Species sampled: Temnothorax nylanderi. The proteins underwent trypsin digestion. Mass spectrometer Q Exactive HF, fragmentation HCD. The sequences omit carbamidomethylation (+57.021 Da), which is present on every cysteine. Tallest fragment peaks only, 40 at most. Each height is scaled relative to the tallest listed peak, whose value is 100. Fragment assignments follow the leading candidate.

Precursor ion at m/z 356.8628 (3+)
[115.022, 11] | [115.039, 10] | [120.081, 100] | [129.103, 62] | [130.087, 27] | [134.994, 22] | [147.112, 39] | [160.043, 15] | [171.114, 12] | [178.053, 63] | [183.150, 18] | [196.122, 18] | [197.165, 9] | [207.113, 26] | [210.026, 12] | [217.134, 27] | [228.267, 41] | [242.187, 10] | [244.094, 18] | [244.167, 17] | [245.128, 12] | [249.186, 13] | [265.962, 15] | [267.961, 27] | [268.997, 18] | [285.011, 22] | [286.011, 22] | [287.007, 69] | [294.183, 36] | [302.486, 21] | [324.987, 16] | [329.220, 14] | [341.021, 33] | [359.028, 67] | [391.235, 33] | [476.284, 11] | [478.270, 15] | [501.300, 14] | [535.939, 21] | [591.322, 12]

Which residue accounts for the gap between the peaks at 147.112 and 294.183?
Here the gap is 147.071, a match for phenylalanine (F) with its residue mass of 147.068.

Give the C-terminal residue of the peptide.
K, that is, lysine.

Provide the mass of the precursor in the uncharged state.
1067.567 Da. Working: subtract the proton mass 1.00728 from the m/z, then multiply by 3.

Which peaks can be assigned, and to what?
147.112 y1 | 294.183 y2 | 391.235 y3 | 196.122 y3++ | 478.270 y4 | 242.187 b2 | 329.220 b3 | 476.284 b4 | 591.322 b5 | 129.103 y1-H2O | 130.087 y1-NH3 | 120.081 Imm-F

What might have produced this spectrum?
KLSFDSPFK, 99%

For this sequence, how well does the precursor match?
Referenced to the computed m/z of 356.8623, the error is +1.3 ppm.

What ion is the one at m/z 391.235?
Ion y3 is the peak at m/z 391.235: the last 3 residues (PFK), charge 1+.

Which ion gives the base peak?
Peak m/z 120.081 -> Imm-F: the immonium ion of phenylalanine.